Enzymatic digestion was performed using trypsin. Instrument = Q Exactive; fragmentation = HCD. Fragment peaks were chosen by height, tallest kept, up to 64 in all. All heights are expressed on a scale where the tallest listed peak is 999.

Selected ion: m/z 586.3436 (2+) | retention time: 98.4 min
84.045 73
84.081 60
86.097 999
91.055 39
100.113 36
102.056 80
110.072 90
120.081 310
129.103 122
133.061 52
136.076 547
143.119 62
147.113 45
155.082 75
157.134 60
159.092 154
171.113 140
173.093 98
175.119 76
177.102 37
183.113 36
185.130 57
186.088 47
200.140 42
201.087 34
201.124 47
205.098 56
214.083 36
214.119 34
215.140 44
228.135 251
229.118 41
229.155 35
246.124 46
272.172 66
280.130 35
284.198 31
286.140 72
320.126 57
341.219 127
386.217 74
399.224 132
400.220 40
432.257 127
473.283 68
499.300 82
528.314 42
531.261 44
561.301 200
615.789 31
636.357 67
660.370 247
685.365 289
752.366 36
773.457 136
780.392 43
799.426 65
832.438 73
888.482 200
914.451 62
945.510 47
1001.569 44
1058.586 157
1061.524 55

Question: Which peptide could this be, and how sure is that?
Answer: IGLDLVEGTVR
Conf.: 99%

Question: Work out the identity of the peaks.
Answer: {"immonium E-H2O": 84.045, "immonium L/I": 86.097, "immonium E": 102.056, "a2": 143.119, "b2": 171.113, "y1": 175.119, "b3": 284.198, "int GLD": 286.140, "b4": 399.224, "y4": 432.257, "y5": 561.301, "y6": 660.370, "y7": 773.457, "y8": 888.482, "y9": 1001.569, "y10": 1058.586}